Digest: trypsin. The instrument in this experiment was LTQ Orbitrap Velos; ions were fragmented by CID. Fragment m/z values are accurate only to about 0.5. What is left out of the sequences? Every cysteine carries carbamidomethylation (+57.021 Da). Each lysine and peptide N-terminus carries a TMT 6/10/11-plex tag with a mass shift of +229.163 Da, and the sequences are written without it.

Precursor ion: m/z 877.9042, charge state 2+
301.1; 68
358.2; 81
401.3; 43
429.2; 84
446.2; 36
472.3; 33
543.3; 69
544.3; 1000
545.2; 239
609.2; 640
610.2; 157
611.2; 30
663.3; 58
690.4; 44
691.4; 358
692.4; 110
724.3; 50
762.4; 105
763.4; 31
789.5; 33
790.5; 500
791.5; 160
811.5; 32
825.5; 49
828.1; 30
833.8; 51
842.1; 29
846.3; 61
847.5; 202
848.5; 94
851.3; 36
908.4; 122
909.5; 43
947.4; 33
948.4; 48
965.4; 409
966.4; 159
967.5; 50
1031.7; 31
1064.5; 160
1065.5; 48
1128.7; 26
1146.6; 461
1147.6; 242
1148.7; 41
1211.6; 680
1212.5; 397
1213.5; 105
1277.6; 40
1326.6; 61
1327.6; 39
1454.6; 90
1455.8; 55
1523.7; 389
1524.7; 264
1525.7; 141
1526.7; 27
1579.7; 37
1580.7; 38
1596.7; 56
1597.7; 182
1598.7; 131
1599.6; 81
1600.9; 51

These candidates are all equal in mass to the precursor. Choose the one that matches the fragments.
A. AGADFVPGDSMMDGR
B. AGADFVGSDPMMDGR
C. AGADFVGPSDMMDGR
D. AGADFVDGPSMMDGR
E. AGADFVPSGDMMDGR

Option C, AGADFVGPSDMMDGR.

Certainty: confident
Ion assignments:
- b1, 301.1
- b2, 358.2
- a3, 401.3
- b3, 429.2
- b4, 544.3
- b4 13C, 545.2
- y5, 609.2
- y5 13C, 610.2
- a5, 663.3
- y13-H2O^2+, 690.4
- b5, 691.4
- b5 13C, 692.4
- y6, 724.3
- a6, 762.4
- b6, 790.5
- b6 13C, 791.5
- b7, 847.5
- b7 13C, 848.5
- y8, 908.4
- y8 13C, 909.5
- y9-H2O, 947.4
- y9-NH3, 948.4
- y9, 965.4
- y9 13C, 966.4
- b9, 1031.7
- y10, 1064.5
- y10 13C, 1065.5
- b10-H2O, 1128.7
- b10, 1146.6
- b10 13C, 1147.6
- y11, 1211.6
- y11 13C, 1212.5
- b11, 1277.6
- y12, 1326.6
- y12 13C, 1327.6
- y14, 1454.6
- y14 13C, 1455.8
- b13, 1523.7
- b13 13C, 1524.7